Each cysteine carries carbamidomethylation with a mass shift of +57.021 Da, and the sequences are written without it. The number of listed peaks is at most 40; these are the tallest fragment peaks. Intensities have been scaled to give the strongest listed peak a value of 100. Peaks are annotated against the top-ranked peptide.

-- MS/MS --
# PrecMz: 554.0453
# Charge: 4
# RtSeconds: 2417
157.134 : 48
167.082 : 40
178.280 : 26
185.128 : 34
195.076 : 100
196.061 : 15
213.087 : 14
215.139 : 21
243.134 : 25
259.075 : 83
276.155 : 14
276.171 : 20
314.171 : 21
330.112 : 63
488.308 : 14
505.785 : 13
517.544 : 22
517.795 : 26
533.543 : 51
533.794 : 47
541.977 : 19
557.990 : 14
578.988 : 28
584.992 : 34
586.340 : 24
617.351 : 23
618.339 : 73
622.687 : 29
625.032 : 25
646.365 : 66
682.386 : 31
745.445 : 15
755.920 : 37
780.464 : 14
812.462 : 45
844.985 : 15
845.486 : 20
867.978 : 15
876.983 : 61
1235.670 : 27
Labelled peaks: y2 at 276.155, y4 at 488.308, y5 at 617.351, y6 at 745.445, y10 at 1235.670, y10(2+) at 618.339, y11(2+) at 682.386, y12(2+) at 755.920, y13(2+) at 812.462, y13(3+) at 541.977, y14(2+) at 876.983, y14(3+) at 584.992, y15(3+) at 622.687, y16(3+) at 646.365, y10-CH4SO(2+) at 586.340, y13-CH4SO(2+) at 780.464, y14-CH4SO(2+) at 844.985, y14-H2O(2+) at 867.978, b2-CH4SO at 213.087, b2-H2O at 259.075, b3-H2O at 330.112, internal AL-CO at 157.134, internal AL at 185.128, internal LE-CO at 215.139, internal LE at 243.134, internal FK at 276.171, internal ALE at 314.171, y14-CH4SO(2+)+i at 845.486
Suggested sequence: EM[Oxidation]ALELFKPFVM[Oxidation]KELVEK (99%)
PTMs: oxidation on M2 and oxidation on M12
Molecular formula: C102H165N21O29S2
Calculated mass: 2212.1524 Da
Error: -0.1 ppm
Matched intensity: 69%
Backbone bonds with an ion: 11 of 17
Observed mass: 2212.152 Da
Stretches of unproven order: E1-M2, P9-M12, L15-V16, E17-K18

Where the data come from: Crosslinking mass spectrometry was used to probe how binding of the delta subunit and HelD reshapes Bacillus subtilis RNA polymerase. RNAP purified from a helD/rpoE deletion strain was assembled alone, with delta, with HelD, or with both. Each complex was crosslinked with sulfo-SDA and analysed unfractionated and as size-exclusion fractions enriched for crosslinked peptides. Sample conditions: organism: Bacillus subtilis; material: purified RNA polymerase complex; genotype: RNAP from helD and rpoE (delta) deletion strain; treatment: none (RNAP alone); extract: SEC-enriched crosslinked peptides; fraction: SEC fraction 6. Enzymatic digestion was performed using trypsin. The peptides were measured on Orbitrap Fusion Lumos.